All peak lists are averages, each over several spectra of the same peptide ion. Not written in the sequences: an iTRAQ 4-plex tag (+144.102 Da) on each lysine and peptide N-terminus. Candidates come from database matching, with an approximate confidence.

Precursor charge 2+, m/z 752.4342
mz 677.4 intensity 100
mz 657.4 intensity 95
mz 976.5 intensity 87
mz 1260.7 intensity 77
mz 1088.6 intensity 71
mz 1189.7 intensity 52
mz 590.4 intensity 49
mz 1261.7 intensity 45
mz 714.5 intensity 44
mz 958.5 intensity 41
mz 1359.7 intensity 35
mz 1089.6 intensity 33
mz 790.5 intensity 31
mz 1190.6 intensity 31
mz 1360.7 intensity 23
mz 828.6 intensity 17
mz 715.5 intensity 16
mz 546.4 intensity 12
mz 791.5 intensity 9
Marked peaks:
590.4 y(6)
677.4 y(7)
790.5 y(8)
1088.6 y(11)
1189.7 y(12)
1260.7 y(13)
657.4 b(5)
714.5 b(6)
715.5 b(6) M+1
791.5 y(8) M+1
1089.6 y(11) M+1
1190.6 y(12) M+1
1261.7 y(13) M+1
Peptide call: VATIQGLSGTGSLR (99%)
Modifications: only the fixed ones | Monoisotopic mass: 1502.8538 Da | Intensity explained: 75% | Cleavages seen: 7 of 13 | Protein: Aspartate aminotransferase, chloroplastic (ASP5, P46248) | Position in protein: 146-159 | Order taken from the database: I4-Q5, G9-R14

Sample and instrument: The sample material stems from Arabidopsis thaliana. Tandem mass spectra were obtained by CID. Fragment tolerance: 0.5 m/z.